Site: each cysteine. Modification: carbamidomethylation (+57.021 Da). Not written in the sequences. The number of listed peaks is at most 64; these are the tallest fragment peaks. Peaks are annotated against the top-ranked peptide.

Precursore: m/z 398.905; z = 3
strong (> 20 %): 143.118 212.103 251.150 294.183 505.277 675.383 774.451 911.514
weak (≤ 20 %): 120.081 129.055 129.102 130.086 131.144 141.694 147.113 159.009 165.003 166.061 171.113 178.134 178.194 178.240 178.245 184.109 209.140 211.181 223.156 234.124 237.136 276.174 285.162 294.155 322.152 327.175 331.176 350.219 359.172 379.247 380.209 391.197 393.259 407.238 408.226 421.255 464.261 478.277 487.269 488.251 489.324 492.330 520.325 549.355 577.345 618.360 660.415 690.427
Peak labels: F immonium (120.081), y1-H2O (129.102), y1-NH3 (130.086), a2 (143.118), y1 (147.113), b2 (171.113), internal PN-CO (184.109), internal HV-CO (209.140), internal PN (212.103), internal LH-CO (223.156), internal HV (237.136), internal LH (251.150), internal HVG (294.155), y2 (294.183), internal LHV (350.219), internal PNF (359.172), y3-NH3 (391.197), a4 (393.259), internal LHVG (407.238), y3 (408.226), b4 (421.255), y4-H2O (487.269), y4-NH3 (488.251), a5 (492.330), y4 (505.277), b5 (520.325), a6 (549.355), b6 (577.345), y5 (618.360), y6 (675.383), b7 (690.427), y7 (774.451), y8 (911.514)
Candidates, best first:
1) GILHVGLPNFK (confidence 0.99)
Elemental formula: C57H91N15O13
Share of listed intensity explained: 86%
Taxon: Trichoplusia ni
Observed mass: 1193.693 Da

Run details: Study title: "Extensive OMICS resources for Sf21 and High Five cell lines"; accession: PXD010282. Species in the dataset: Spodoptera frugiperda and Trichoplusia ni. Sample conditions: strain: High Five; material: cells; extract: tryptic peptides, high pH reversed-phase prefractionated; method: MaxQuant Andromeda peak list, HCD FTMS. The proteins were cleaved with trypsin. Fragments with a clear isotope pattern were recalculated as singly charged ions.